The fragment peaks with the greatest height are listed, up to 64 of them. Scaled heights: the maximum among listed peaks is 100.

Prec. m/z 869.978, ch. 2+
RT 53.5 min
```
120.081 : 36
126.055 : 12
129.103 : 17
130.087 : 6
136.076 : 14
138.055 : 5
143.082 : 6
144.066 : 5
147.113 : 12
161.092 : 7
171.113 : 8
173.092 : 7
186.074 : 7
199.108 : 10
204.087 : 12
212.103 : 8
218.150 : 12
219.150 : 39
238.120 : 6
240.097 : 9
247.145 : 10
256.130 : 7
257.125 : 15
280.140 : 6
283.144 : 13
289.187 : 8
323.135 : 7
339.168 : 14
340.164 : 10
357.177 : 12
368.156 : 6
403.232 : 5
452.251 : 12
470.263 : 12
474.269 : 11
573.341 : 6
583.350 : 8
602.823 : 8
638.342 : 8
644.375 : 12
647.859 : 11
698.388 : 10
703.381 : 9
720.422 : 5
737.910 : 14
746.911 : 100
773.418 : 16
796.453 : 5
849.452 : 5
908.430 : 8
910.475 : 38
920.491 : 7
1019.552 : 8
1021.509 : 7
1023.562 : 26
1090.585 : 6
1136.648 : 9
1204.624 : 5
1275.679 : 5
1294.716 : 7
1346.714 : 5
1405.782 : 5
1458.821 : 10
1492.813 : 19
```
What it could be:
* FVPTGTIIHEAVANAAK (99%)
Modified residues: none; Calculated mass: 1737.9414 Da; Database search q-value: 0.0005; Protein: Uncharacterized protein (HERILL_LOCUS137, A0A7R8YL45); Residues: 97-113; Taxon: Hermetia illucens; Measured neutral mass: 1737.941 Da
Matched peaks: 120.081 imm. F | 129.103 y1-H2O | 130.087 y1-NH3 | 143.082 internal-AA | 147.113 y1 | 171.113 internal-AV | 199.108 internal-PT | 218.150 y2 | 219.150 a2 | 238.120 internal-PTG-H2O | 247.145 b2 | 256.130 internal-PTG | 257.125 internal-ANA | 289.187 y3 | 357.177 internal-PTGT | 403.232 y4 | 470.263 internal-PTGTI | 474.269 y5 | 573.341 y6 | 583.350 internal-PTGTII | 644.375 y7 | 647.859 y13++ | 698.388 y14++ | 737.910 y15-H2O++ | 746.911 y15++ | 773.418 y8 | 796.453 y16++ | 910.475 y9 | 1023.562 y10 | 1136.648 y11 | 1294.716 y13 | 1492.813 y15

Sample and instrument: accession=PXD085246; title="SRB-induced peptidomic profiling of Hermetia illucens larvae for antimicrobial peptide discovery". The sample was obtained from Hermetia illucens. The study looks for antimicrobial peptides that black soldier fly larvae make when challenged with the sulfate-reducing bacterium Desulfovibrio vulgaris. Fifth-instar larvae injected with D. vulgaris were compared with untreated control larvae by peptidomics, and upregulated peptides were screened as antimicrobial candidates. Conditions of this sample: material: whole larvae; time: fifth-instar larvae, 24 h after challenge; treatment: untreated control; extract: 8 M urea lysate, ultrafiltration filtrate (peptides). Which protease was used? None; the peptides were measured undigested. Instrument used: Q Exactive HF-X. Fragmentation used: HCD.